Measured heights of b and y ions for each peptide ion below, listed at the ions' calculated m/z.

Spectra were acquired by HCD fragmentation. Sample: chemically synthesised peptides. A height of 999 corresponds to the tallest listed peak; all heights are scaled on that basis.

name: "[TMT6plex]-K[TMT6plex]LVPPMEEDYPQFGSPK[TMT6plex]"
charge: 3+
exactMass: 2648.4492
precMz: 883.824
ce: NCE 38
mz: [237.168, 294.218, 350.760, 376.276, 400.294, 448.820, 473.328, 495.285, 497.347, 560.361, 562.867, 587.428, 617.382, 627.388, 691.910, 700.512, 749.423, 764.450, 799.581, 830.955, 892.509, 896.633, 925.945, 989.562, 1124.727, 1152.625, 1253.769, 1497.839]
y: [40, 90, 300, 160, 659, 130, 999, 70, 10, 150, 90, 360, 460, 100, 70, 599, 539, 460, 919, 40, 80, 10, 20, 300, 20, 30, 10, 60]
ann: ["y2++", "b1++", "b2++", "y1+", "b3++", "b4++", "y2+", "y7++", "b5++", "y3+", "b6++", "b1+", "y4+", "b7++", "b8++", "b2+", "b9++", "y5+", "b3+", "b10++", "y6+", "b4+", "y14++", "y7+", "b6+", "y8+", "b7+", "b9+"]

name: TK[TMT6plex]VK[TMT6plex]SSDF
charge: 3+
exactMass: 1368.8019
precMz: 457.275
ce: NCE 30
mz: [166.086, 279.694, 281.113, 458.323, 459.313, 501.839, 545.355, 602.869, 634.884, 812.435, 911.504]
y: [390, 30, 270, 999, 699, 340, 380, 709, 50, 100, 60]
ann: ["y1+", "b3++", "y2+", "b4++", "b2+", "b5++", "b6++", "b7++", "y7++", "y5+", "y6+"]

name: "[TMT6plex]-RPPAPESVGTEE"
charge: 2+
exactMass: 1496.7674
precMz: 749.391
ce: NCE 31
mz: [277.103, 378.151, 386.271, 439.258, 482.774, 532.309, 534.241, 560.819, 611.343, 621.273, 651.414, 675.864, 847.368, 877.509, 964.541, 1063.610, 1112.511, 1120.631, 1221.679]
y: [60, 40, 240, 200, 60, 170, 40, 160, 340, 40, 110, 999, 120, 80, 60, 100, 250, 80, 50]
ann: ["y2+", "y3+", "b1+", "b6++", "b7++", "b8++", "y5+", "b9++", "b10++", "y6+", "b4+", "b11++", "y8+", "b6+", "b7+", "b8+", "y11+", "b9+", "b10+"]

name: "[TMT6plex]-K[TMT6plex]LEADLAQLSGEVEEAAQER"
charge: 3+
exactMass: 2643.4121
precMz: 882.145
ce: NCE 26
mz: [508.313, 564.855, 600.374, 664.403, 720.945, 764.461, 832.380, 857.493, 907.027, 931.448, 1117.512, 1204.544]
y: [333, 166, 500, 999, 833, 333, 166, 333, 333, 166, 166, 333]
ann: ["b5++", "b6++", "b7++", "b8++", "b9++", "b10++", "y7+", "b12++", "b13++", "y8+", "y10+", "y11+"]

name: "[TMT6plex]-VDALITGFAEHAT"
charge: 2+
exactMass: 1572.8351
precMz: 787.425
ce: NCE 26
mz: [328.162, 329.239, 444.266, 457.204, 515.303, 528.241, 628.387, 692.377, 727.896, 732.331, 741.471, 833.379, 842.518, 899.540, 1046.608, 1117.646, 1130.584, 1246.688]
y: [220, 30, 60, 50, 30, 50, 20, 809, 999, 40, 80, 50, 40, 60, 70, 90, 30, 300]
ann: ["y3+", "b1+", "b2+", "y4+", "b3+", "y5+", "b4+", "b11++", "b12++", "y7+", "b5+", "y8+", "b6+", "b7+", "b8+", "b9+", "y11+", "b10+"]